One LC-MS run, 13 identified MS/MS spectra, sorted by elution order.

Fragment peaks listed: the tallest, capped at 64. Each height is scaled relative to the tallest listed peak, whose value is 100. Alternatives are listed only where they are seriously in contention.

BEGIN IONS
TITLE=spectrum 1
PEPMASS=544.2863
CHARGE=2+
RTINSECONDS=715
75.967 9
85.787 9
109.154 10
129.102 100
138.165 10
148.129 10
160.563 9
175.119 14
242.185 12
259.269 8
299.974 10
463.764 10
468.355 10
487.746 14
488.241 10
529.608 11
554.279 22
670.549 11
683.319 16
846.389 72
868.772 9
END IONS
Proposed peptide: LKYENGAHR (prob. 99%)
Matched peaks: 175.119 (y1) | 242.185 (b2) | 487.746 (y8(2+)) | 554.279 (y5) | 683.319 (y6) | 846.389 (y7)

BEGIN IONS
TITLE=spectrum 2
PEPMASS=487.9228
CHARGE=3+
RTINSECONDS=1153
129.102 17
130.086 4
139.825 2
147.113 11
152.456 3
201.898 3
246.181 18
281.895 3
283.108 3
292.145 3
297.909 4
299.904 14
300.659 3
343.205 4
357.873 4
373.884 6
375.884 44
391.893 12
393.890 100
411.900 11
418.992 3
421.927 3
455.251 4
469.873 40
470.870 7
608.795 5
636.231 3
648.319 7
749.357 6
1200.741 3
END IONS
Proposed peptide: KNNKDITSEADVK (prob. 90%)
Matched peaks: 129.102 (y1-18) | 130.086 (y1-17) | 147.113 (y1) | 246.181 (y2) | 292.145 (b5-17(2+)) | 300.659 (b5(2+)) | 608.795 (b11(2+)) | 648.319 (y6)

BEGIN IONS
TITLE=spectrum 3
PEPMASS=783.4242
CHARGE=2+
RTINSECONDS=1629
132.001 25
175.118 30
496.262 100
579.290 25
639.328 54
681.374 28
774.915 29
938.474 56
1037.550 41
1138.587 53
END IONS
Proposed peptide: VGSLATVEQGKPHSR (prob. 90%)
Matched peaks: 175.118 (y1) | 496.262 (y4) | 681.374 (y6) | 774.915 (precursor-17(2+)) | 938.474 (y8) | 1037.550 (y9) | 1138.587 (y10)

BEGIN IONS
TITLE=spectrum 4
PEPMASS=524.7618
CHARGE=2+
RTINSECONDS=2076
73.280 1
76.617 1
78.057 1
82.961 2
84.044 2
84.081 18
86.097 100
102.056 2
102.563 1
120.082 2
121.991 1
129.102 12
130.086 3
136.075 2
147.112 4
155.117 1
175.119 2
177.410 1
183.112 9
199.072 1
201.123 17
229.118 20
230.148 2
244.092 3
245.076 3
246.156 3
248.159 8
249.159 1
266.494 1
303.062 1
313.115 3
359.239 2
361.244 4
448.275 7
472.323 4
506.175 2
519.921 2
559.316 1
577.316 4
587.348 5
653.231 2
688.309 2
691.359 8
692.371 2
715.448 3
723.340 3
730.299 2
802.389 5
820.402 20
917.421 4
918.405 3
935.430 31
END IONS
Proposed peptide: IDENESLTK (prob. 99%)
Matched peaks: 84.044 (imm. E-18) | 84.081 (imm. K-17) | 86.097 (imm. L/I) | 102.056 (imm. E) | 129.102 (y1-18) | 130.086 (y1-17) | 147.112 (y1) | 201.123 (a2) | 229.118 (b2) | 230.148 (y2-18) | 244.092 (internal EN) | 245.076 (internal DE) | 248.159 (y2) | 361.244 (y3) | 448.275 (y4) | 577.316 (y5) | 691.359 (y6) | 802.389 (y7-18) | 820.402 (y7) | 917.421 (y8-18) | 918.405 (y8-17) | 935.430 (y8)
Probable co-eluting peptide: KADGDQDEKDLLAR, charge 3, m/z 525.27; its peaks: 175.119 (y1) | 246.156 (y2) | 359.239 (y3) | 472.323 (y4) | 587.348 (y5) | 715.448 (y6) | 730.299 (b7)

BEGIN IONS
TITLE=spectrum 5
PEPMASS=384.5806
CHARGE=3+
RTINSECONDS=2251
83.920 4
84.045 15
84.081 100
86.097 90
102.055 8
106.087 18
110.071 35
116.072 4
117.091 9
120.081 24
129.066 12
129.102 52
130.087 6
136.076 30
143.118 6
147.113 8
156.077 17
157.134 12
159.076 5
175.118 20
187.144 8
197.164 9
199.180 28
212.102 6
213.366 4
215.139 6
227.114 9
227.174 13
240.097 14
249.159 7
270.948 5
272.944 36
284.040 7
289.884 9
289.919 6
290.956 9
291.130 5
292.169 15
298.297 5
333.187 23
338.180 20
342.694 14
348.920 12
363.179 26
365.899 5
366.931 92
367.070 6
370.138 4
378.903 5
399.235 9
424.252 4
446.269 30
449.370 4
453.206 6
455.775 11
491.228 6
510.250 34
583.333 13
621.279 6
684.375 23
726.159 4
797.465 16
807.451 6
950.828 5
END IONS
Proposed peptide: KLILTHISAR (prob. 99%)
Matched peaks: 84.081 (imm. K-17) | 86.097 (imm. L/I) | 110.071 (imm. H) | 175.118 (y1) | 292.169 (y5(2+)) | 333.187 (y3) | 338.180 (internal HIS) | 342.694 (y6(2+)) | 378.903 (precursor-17(3+)) | 399.235 (y7(2+)) | 446.269 (y4) | 455.775 (y8(2+)) | 583.333 (y5) | 684.375 (y6) | 797.465 (y7)

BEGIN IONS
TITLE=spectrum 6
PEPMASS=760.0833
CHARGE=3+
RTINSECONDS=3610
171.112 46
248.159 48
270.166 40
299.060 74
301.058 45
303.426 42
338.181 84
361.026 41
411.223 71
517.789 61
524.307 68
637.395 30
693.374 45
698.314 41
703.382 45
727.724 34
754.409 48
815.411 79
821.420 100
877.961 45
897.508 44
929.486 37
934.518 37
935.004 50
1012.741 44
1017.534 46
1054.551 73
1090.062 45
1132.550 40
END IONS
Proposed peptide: VASLALRGEHINDQHIIYTK (prob. 90%)
Matched peaks: 171.112 (b2) | 248.159 (y2) | 411.223 (y3) | 517.789 (b10(2+)) | 524.307 (y4) | 637.395 (y5) | 703.382 (y18(3+)) | 754.409 (precursor-17(3+)) | 821.420 (b15(2+)) | 877.961 (b16(2+)) | 897.508 (b9) | 934.518 (b17(2+)) | 1017.534 (y8) | 1054.551 (y18(2+))

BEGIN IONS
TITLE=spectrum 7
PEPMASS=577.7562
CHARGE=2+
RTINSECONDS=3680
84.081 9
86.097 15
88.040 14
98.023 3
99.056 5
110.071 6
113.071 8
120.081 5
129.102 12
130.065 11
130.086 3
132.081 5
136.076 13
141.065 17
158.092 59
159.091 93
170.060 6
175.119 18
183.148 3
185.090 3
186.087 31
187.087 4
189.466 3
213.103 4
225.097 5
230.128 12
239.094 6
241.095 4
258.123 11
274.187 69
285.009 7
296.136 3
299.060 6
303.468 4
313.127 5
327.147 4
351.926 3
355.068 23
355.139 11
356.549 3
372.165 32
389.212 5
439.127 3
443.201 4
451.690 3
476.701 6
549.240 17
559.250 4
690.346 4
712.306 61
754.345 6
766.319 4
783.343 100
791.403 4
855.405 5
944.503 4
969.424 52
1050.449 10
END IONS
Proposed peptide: NAWAYC[+57.0215]DVR (prob. 99%)
Matched peaks: 88.040 (imm. D) | 136.076 (imm. Y) | 158.092 (a2) | 159.091 (imm. W) | 175.119 (y1) | 186.087 (b2) | 230.128 (internal AW-28) | 258.123 (internal AW) | 274.187 (y2) | 355.139 (b3-17) | 372.165 (b3) | 389.212 (y3) | 439.127 (internal YC[+57.0215]D) | 443.201 (b4) | 476.701 (y7-17(2+)) | 549.240 (y4) | 712.306 (y5) | 766.319 (y6-17) | 783.343 (y6) | 969.424 (y7)

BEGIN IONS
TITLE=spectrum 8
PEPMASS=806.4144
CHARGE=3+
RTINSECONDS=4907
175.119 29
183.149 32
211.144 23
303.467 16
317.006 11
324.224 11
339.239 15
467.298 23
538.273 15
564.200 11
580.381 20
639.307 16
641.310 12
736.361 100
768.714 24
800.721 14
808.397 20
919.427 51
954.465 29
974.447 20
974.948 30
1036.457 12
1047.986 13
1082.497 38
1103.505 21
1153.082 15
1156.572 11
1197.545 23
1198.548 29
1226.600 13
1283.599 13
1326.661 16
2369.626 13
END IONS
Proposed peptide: IPLKQPDWNKDQFAPSVYDR (prob. 90%)
Matched peaks: 175.119 (y1) | 183.149 (a2) | 211.144 (b2) | 324.224 (b3) | 339.239 (internal PLK) | 467.298 (internal PLKQ) | 538.273 (b9-17(2+)) | 580.381 (b5) | 639.307 (y5) | 736.361 (y6) | 768.714 (y19(3+)) | 919.427 (y15(2+)) | 954.465 (y8) | 974.447 (y16-18(2+)) | 974.948 (y16-17(2+)) | 1197.545 (y10) | 1198.548 (y10+i)

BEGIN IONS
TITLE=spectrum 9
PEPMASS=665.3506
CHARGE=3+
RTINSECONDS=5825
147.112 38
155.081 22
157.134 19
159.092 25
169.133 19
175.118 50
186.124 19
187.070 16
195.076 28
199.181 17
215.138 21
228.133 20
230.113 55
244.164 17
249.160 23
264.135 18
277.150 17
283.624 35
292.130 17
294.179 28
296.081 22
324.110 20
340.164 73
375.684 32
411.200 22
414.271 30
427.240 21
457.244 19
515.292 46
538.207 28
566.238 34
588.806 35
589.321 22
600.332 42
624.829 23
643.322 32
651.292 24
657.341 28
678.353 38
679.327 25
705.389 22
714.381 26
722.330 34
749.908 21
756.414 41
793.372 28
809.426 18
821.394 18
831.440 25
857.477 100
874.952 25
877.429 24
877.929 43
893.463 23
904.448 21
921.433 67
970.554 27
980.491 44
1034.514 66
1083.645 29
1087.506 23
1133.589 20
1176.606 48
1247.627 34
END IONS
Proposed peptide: TQQYLLNVLNEYPKDR (prob. 99%)
Matched peaks: 175.118 (y1) | 230.113 (b2) | 340.164 (b3-18) | 515.292 (y4) | 678.353 (y5) | 921.433 (y7) | 1034.514 (y8) | 1133.589 (y9) | 1247.627 (y10)

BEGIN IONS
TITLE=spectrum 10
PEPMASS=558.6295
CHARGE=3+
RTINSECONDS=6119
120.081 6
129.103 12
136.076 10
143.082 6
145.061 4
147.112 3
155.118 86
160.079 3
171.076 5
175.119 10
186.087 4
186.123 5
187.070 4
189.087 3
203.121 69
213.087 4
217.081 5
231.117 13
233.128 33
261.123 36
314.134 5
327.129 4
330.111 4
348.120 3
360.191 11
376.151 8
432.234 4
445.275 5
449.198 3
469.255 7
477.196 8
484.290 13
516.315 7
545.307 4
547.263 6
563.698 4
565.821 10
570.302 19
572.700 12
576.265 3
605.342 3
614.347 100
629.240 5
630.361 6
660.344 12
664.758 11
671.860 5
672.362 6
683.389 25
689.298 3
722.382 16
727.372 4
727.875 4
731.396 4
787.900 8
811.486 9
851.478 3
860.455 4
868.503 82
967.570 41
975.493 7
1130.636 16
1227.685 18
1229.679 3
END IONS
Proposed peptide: VMTDPYVGKLTFFR (prob. 99%)
Matched peaks: 120.081 (imm. F) | 136.076 (imm. Y) | 175.119 (y1) | 186.123 (internal GK) | 189.087 (internal TD-28) | 203.121 (a2) | 213.087 (internal DP) | 217.081 (internal TD) | 231.117 (b2) | 233.128 (internal PY-28) | 261.123 (internal PY) | 314.134 (internal TDP) | 330.111 (internal MTD-18) | 348.120 (internal MTD) | 360.191 (internal PYV) | 376.151 (internal DPY) | 469.255 (y3) | 477.196 (internal TDPY) | 484.290 (y8(2+)) | 545.307 (internal PYVGK) | 565.821 (y9(2+)) | 570.302 (y4) | 605.342 (y10-18(2+)) | 614.347 (y10(2+)) | 671.860 (y11(2+)) | 672.362 (y11(2+)+i) | 683.389 (y5) | 689.298 (b6-18) | 722.382 (y12(2+)) | 787.900 (y13(2+)) | 811.486 (y6) | 851.478 (y7-17) | 868.503 (y7) | 967.570 (y8) | 1130.636 (y9) | 1227.685 (y10)

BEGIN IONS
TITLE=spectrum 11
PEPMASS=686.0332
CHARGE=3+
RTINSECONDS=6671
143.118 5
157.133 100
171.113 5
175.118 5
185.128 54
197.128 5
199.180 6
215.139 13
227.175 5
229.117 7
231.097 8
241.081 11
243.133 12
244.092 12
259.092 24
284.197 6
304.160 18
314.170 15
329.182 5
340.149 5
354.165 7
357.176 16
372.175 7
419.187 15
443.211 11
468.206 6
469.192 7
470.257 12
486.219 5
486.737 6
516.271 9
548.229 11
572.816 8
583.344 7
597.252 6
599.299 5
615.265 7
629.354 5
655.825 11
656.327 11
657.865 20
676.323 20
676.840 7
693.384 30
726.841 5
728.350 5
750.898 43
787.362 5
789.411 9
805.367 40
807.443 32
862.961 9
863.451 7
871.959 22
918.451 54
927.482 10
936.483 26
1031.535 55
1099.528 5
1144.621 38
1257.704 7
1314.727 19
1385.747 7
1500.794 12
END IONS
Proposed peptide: ALEEIDAGLLLIEKEDRE (prob. 99%)
Matched peaks: 143.118 (internal GL-28) | 157.133 (a2) | 171.113 (internal GL) | 185.128 (b2) | 199.180 (internal LL-28) | 215.139 (internal LE-28) | 227.175 (internal LL) | 229.117 (internal ID) | 231.097 (internal EE-28) | 241.081 (internal EE-18) | 243.133 (internal LE) | 244.092 (internal DAG) | 259.092 (internal EE) | 284.197 (internal GLL) | 304.160 (y2) | 314.170 (b3) | 354.165 (internal LEE-18) | 357.176 (internal IDAG) | 372.175 (internal LEE) | 419.187 (y3) | 443.211 (b4) | 516.271 (y8(2+)) | 548.229 (y4) | 572.816 (y9(2+)) | 629.354 (y10(2+)) | 657.865 (y11(2+)) | 676.323 (y5) | 693.384 (y12(2+)) | 750.898 (y13(2+)) | 787.362 (y6-18) | 805.367 (y6) | 807.443 (y14(2+)) | 862.961 (y15-18(2+)) | 863.451 (y15-17(2+)) | 871.959 (y15(2+)) | 918.451 (y7) | 927.482 (y16-18(2+)) | 936.483 (y16(2+)) | 1031.535 (y8) | 1144.621 (y9) | 1257.704 (y10) | 1314.727 (y11) | 1385.747 (y12) | 1500.794 (y13)

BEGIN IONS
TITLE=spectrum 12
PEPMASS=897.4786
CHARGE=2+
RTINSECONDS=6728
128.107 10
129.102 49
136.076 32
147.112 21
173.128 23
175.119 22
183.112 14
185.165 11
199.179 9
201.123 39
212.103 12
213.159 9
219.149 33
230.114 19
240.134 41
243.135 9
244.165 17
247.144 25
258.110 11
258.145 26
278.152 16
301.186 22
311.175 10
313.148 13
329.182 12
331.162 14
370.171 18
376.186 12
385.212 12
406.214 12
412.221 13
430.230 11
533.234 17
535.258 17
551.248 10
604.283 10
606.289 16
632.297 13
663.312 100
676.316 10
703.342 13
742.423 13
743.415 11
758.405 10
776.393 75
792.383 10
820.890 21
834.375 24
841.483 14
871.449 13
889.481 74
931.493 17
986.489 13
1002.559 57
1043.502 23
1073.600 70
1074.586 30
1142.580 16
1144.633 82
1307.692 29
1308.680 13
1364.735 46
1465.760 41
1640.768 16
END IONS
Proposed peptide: VTGATGYAALLLGAEQMK (prob. 99%)
Matched peaks: 129.102 (y1-18) | 136.076 (imm. Y) | 147.112 (y1) | 173.128 (a2) | 183.112 (b2-18) | 201.123 (b2) | 212.103 (internal TGA-18) | 230.114 (internal TGA) | 240.134 (b3-18) | 258.110 (internal EQ) | 258.145 (b3) | 278.152 (y2) | 301.186 (a4) | 311.175 (b4-18) | 329.182 (b4) | 331.162 (internal TGAT) | 406.214 (y3) | 412.221 (b5-18) | 430.230 (b5) | 535.258 (y4) | 606.289 (y5) | 632.297 (b7-18) | 663.312 (y6) | 703.342 (b8-18) | 776.393 (y7) | 792.383 (b9) | 889.481 (y8) | 1002.559 (y9) | 1073.600 (y10) | 1144.633 (y11) | 1307.692 (y12) | 1364.735 (y13) | 1465.760 (y14)

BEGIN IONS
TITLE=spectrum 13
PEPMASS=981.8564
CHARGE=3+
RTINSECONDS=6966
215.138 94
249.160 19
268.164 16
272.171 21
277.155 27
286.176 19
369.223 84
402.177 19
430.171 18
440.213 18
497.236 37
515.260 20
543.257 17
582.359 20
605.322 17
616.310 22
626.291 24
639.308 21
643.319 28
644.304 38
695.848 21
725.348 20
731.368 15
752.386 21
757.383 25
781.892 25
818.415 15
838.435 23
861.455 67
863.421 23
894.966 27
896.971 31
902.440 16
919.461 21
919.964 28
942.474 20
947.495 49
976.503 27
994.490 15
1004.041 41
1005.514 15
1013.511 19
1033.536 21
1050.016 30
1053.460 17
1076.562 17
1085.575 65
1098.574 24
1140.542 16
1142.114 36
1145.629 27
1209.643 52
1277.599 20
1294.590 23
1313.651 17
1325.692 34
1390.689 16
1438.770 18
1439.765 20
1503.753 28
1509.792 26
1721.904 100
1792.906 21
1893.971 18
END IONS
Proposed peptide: TLAGNGFLYLTAPDALSEKAEQAHLLSL (prob. 90%)
Matched peaks: 215.138 (b2) | 249.160 (internal LY-28) | 268.164 (b3-18) | 277.155 (internal LY) | 286.176 (b3) | 440.213 (b5-17) | 497.236 (b6-17) | 582.359 (y5) | 643.319 (b7-18) | 644.304 (b7-17) | 757.383 (b8-17) | 861.455 (y16(2+)) | 896.971 (y17(2+)) | 919.461 (b9-18) | 947.495 (y18(2+)) | 1004.041 (y19(2+)) | 1033.536 (b10-17) | 1076.562 (y20-18(2+)) | 1085.575 (y20(2+)) | 1142.114 (y21(2+)) | 1325.692 (y12) | 1438.770 (y13) | 1439.765 (y13+i) | 1721.904 (y16) | 1893.971 (y18)

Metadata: Sample origin: Bacillus atrophaeus ATCC 9372. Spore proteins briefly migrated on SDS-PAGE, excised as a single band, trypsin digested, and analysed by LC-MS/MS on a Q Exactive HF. The sample: strain: ATCC 9372; material: spores; extract: SDS-PAGE single band, trypsin digest. The protease used was trypsin. MS instrument: Q Exactive HF.